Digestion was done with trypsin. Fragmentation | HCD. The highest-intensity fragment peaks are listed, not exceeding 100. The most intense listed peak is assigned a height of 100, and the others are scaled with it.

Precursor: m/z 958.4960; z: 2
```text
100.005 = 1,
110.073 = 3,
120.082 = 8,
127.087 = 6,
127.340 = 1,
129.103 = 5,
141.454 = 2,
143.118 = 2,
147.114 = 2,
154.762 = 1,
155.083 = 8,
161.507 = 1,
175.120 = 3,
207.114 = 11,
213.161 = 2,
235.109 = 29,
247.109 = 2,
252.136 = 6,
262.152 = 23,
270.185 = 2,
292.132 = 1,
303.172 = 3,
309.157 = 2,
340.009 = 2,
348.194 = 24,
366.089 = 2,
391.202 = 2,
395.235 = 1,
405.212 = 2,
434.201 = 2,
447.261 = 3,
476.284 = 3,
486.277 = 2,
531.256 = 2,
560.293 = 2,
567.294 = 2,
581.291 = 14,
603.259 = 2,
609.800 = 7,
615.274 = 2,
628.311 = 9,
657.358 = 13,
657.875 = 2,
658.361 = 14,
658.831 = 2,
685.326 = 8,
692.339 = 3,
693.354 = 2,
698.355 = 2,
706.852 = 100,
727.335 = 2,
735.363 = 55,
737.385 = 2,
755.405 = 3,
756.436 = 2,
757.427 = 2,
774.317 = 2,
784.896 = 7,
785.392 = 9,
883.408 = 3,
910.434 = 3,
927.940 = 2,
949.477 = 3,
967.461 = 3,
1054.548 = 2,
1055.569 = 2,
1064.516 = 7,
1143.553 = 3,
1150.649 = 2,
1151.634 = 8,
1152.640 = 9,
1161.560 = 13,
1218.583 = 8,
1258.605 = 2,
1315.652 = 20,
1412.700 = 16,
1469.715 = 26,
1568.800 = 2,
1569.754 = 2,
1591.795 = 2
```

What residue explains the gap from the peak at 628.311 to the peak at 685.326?
Spacing 57.015 -> glycine (G), residue mass 57.021.

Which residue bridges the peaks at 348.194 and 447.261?
The step is 99.067; valine (V) has residue mass 99.068 and matches it.

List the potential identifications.
SFIVGPPGPPGPQGPPGDSR
Match probability: 99%

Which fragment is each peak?
175.12 is y_1, 262.15 is y_2, 434.20 is y_4, 531.26 is y_5, 628.31 is y_6, 685.33 is y_7, 910.43 is y_9, 967.46 is y_10, 1064.52 is y_11, 1161.56 is y_12, 581.29 is y_12++, 1218.58 is y_13, 609.80 is y_13++, 1315.65 is y_14, 1412.70 is y_15, 706.85 is y_15++, 1469.72 is y_16, 735.36 is y_16++, 1568.80 is y_17, 784.90 is y_17++, 235.11 is b_2, 348.19 is b_3, 447.26 is b_4, 755.41 is b_8, 1143.55 is y_12-H2O, 486.28 is b_5-H2O, 207.11 is a_2, 949.48 is precursor-H2O++, 127.09 is internal GP-CO, 155.08 is internal GP, 213.16 is internal IV, 252.14 is internal GPP, 270.19 is internal IVG, 309.16 is internal GPPG, 120.08 is imm F, 785.39 is y_17++ M+1

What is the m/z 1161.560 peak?
m/z 1161.560 corresponds to y_12, i.e. the last 12 residues (PPGPQGPPGDSR), charge 1+.

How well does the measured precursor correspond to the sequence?
That is an error of +9.7 ppm, since the calculated m/z is 958.4867.